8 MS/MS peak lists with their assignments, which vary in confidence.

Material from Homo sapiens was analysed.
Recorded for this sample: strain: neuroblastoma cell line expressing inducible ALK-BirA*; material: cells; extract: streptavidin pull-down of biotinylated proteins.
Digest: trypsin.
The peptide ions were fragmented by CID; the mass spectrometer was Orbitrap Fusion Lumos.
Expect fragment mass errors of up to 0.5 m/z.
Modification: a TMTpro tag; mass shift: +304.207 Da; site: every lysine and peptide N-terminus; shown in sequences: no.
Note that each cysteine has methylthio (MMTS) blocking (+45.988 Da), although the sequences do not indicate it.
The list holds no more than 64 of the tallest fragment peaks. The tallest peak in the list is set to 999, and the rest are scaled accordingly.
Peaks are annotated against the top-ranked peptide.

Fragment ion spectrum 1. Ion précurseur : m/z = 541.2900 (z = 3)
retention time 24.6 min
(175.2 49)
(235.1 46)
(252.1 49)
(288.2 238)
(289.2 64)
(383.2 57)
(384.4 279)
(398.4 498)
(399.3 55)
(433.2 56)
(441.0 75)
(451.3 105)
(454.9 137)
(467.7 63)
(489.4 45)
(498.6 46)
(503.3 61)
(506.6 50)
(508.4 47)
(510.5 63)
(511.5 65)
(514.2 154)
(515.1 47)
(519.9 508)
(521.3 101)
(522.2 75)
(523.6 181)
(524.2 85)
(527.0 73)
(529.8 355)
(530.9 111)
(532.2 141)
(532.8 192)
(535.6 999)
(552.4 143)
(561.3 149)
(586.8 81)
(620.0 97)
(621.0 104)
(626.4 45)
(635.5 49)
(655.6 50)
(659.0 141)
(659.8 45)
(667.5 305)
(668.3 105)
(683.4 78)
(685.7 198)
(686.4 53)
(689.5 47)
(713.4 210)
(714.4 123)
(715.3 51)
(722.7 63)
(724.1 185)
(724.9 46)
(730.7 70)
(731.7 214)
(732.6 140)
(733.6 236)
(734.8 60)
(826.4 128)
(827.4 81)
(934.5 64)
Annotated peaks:
- y1, 175.2
- y3, 383.2
- y5, 626.4
- y6, 713.4
- y7, 826.4
- b1, 433.2
- b2, 561.3
- b4++, 398.4
- b5++, 454.9
- b8++, 620.0
- b9++, 655.6
- b10++, 724.1
- y6 iso1, 714.4
- y7 iso1, 827.4
Peptide call: QQPHISNEAHR via the M+1 peak [0.99]

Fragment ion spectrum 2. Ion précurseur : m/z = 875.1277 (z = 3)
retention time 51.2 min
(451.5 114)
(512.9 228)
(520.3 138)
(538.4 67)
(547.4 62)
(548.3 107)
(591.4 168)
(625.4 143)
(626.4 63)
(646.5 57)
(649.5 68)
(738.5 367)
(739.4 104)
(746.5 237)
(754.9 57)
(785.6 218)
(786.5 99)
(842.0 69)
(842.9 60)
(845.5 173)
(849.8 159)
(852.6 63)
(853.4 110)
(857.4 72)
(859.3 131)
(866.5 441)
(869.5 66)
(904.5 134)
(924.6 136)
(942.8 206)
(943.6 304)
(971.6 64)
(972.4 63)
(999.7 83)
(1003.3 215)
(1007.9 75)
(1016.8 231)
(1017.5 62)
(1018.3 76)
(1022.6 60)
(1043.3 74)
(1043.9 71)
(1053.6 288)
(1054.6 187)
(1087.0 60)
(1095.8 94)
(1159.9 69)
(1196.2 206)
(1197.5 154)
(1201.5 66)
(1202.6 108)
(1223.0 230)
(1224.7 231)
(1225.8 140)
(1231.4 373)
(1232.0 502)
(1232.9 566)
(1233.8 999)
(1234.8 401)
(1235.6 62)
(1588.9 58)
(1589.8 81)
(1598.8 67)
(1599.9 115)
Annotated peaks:
- y1, 451.5
- y2, 538.4
- y3, 625.4
- y4, 738.5
- y5, 853.4
- y6, 924.6
- y7, 1053.6
- y13++, 1016.8
- b2, 520.3
- b3, 591.4
- b7, 1022.6
- b9++, 785.6
- b12++, 942.8
- b13++, 999.7
- b10++ or y10-NH3++, 849.8
- y3 iso1, 626.4
- y4 iso1, 739.4
- y7 iso1, 1054.6
Peptide call: SQAPCANKDEADLSSK via the M+1 peak [0.99]

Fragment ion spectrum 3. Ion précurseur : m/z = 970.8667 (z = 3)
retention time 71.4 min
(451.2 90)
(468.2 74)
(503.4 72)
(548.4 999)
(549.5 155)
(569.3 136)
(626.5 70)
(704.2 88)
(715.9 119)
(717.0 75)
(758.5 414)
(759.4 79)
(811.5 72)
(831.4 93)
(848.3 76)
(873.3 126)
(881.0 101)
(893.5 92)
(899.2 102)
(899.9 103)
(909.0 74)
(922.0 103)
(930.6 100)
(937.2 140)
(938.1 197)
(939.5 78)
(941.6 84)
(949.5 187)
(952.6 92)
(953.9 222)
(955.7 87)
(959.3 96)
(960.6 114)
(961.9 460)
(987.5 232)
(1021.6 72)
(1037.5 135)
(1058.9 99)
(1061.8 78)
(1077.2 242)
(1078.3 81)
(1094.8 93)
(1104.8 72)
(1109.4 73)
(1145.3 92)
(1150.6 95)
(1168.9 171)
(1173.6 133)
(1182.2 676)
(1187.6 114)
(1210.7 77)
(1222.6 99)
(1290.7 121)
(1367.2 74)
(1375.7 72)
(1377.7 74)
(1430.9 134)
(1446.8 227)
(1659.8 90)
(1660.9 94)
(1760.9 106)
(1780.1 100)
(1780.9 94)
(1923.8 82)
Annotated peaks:
- y1, 451.2
- y2, 548.4
- y4, 758.5
- y6, 930.6
- y7, 987.5
- y8, 1150.6
- y9++, 626.5
- y21++, 1222.6
- b1, 468.2
- b2, 569.3
- b5, 893.5
- b6, 1021.6
- b9, 1290.7
- b11, 1446.8
- b13, 1659.8
- b14, 1760.9
- b14++, 881.0
- b18++, 1077.2
- b20++, 1182.2
- y2 iso1, 549.5
- y4 iso1, 759.4
- b13 iso1, 1660.9
Peptide call: YTPVQQGP[Oxidation]VGVNVTYGGDPIPK [0.30] / YTP[Oxidation]VQQGPVGVNVTYGGDPIPK [0.25]

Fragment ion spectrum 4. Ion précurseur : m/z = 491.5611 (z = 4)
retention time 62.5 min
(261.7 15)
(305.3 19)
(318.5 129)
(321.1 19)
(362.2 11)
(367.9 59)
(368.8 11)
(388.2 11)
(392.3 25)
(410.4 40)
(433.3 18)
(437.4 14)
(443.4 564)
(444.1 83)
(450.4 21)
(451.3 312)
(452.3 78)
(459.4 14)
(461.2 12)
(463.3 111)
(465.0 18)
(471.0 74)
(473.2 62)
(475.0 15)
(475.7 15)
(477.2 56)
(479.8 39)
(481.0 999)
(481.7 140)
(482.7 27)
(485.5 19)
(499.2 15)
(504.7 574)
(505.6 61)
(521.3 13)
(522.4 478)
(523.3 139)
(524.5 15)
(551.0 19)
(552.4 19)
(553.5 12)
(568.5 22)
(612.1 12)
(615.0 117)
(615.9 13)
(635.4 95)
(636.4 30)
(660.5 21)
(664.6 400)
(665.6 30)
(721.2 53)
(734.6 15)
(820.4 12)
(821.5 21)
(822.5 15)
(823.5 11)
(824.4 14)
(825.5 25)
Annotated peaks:
- y1, 451.3
- y2, 522.4
- y3, 635.4
- y3++, 318.5
- y4++, 367.9
- y7+++, 481.7
- b5++, 615.0
- b6++, 664.6
- b7++, 721.2
- y1 iso1, 452.3
- y2 iso1, 523.3
- y3 iso1, 636.4
Peptide call: TDKFQVLAK via the M+1 peak [0.99]

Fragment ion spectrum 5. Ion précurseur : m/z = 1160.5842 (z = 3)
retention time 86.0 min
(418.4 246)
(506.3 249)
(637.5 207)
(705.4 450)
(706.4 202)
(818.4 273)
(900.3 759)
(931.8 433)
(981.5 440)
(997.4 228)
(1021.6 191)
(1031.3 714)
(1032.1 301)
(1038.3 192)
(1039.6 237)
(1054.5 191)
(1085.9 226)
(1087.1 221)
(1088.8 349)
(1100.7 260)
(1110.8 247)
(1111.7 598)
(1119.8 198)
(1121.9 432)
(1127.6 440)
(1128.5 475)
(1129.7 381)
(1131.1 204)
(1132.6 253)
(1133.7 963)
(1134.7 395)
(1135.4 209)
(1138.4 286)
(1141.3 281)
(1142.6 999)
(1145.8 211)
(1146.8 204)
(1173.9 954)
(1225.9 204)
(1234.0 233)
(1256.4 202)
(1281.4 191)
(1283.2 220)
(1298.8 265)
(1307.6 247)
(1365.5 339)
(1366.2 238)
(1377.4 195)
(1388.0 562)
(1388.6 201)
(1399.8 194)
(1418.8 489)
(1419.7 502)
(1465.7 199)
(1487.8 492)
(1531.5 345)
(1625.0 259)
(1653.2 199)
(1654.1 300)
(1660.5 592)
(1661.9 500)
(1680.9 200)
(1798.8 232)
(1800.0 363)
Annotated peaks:
- y4, 506.3
- y9, 1141.3
- y12, 1798.8
- y12++, 900.3
- y13++, 981.5
- y14++, 1031.3
- y15++, 1088.8
- y17++, 1173.9
- y21++, 1388.0
- y24++, 1531.5
- b1, 418.4
- b4, 705.4
- b5, 818.4
- b6, 931.8
- b8, 1133.7
- b11, 1418.8
- b13, 1680.9
- b18++, 1307.6
- b19++, 1365.5
- b24++, 1653.2
- b18-H2O++, 1298.8
- b4 iso1, 706.4
- b8 iso1, 1134.7
- b11 iso1, 1419.7
Peptide call: ITADLLSN[Deamidated]GIDVYPQKEFDEDSEDR via the M+1 peak [0.90]

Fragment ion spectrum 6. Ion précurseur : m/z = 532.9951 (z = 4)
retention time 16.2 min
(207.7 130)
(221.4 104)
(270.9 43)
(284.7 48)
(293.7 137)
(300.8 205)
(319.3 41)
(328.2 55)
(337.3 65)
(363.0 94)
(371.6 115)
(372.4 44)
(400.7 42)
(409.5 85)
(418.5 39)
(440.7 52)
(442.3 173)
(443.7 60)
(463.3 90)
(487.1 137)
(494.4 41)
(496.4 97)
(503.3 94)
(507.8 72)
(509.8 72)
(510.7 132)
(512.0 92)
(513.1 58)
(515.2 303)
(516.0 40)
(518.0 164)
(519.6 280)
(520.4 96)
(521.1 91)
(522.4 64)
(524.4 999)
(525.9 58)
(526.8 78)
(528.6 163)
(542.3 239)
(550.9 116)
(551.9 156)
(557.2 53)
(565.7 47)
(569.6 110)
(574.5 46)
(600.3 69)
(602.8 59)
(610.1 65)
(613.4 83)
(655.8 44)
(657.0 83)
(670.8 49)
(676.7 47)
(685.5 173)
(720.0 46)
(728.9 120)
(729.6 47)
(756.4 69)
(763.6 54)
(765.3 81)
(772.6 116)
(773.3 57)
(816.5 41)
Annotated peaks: none made
Peptide call: unassigned

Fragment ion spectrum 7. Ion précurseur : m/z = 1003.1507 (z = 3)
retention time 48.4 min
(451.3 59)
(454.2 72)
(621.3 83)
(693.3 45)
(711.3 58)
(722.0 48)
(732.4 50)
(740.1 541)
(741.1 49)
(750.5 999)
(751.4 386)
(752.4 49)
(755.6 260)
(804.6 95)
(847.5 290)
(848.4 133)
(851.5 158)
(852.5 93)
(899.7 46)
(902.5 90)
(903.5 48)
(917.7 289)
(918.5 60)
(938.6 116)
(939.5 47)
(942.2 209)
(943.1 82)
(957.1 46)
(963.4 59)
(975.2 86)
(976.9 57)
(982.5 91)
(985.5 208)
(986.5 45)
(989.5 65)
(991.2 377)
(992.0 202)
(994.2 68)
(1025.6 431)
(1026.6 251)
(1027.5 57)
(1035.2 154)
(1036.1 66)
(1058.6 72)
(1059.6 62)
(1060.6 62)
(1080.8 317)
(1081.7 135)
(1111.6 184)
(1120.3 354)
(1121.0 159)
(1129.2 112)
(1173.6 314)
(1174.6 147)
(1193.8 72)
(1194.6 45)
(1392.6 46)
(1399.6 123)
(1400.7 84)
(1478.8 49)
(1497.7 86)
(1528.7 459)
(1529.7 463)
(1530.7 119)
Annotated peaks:
- y1, 451.3
- y4, 750.5
- y5, 851.5
- y6, 938.6
- y7, 1025.6
- y11, 1478.8
- y11++, 740.1
- y14++, 917.7
- y15++, 975.2
- y17++, 1080.8
- y19++, 1193.8
- b3, 621.3
- b5, 847.5
- b7, 1058.6
- b8, 1173.6
- b10, 1399.6
- b11, 1528.7
- b14++, 942.2
- b15++, 991.2
- b16++, 1035.2
- b18++, 1129.2
- y4-H2O, 732.4
- b15-H2O++, 982.5
- b18-H2O++, 1120.3
- y12++ or b12-H2O++, 804.6
- y4 iso1, 751.4
- b5 iso1, 848.4
- y5 iso1, 852.5
- y6 iso1, 939.5
- y7 iso1, 1026.6
- b7 iso1, 1059.6
- b8 iso1, 1174.6
- b10 iso1, 1400.7
- b11 iso1, 1529.7
Peptide call: DNSPEPNDPEEPQEVSSTPSDK via the M+1 peak [0.99]

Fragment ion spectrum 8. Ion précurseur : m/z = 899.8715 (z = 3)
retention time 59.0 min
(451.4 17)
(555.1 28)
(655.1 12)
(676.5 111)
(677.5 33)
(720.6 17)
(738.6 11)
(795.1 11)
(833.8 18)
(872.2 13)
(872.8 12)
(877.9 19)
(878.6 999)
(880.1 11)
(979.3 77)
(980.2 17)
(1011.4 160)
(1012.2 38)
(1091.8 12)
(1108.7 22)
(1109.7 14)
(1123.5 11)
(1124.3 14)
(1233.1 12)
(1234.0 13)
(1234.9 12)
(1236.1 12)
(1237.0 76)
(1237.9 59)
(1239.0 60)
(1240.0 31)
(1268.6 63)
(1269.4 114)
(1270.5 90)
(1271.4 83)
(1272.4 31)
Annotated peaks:
- y3, 676.5
- y4, 1108.7
- y4++, 555.1
- b9++, 1011.4
- y3 iso1, 677.5
- y4 iso1, 1109.7
Peptide call: FKM[Oxidation]PEMSIKPQK via the M+1 peak [0.65] / FKMPEM[Oxidation]SIKPQK via the M+1 peak [0.10]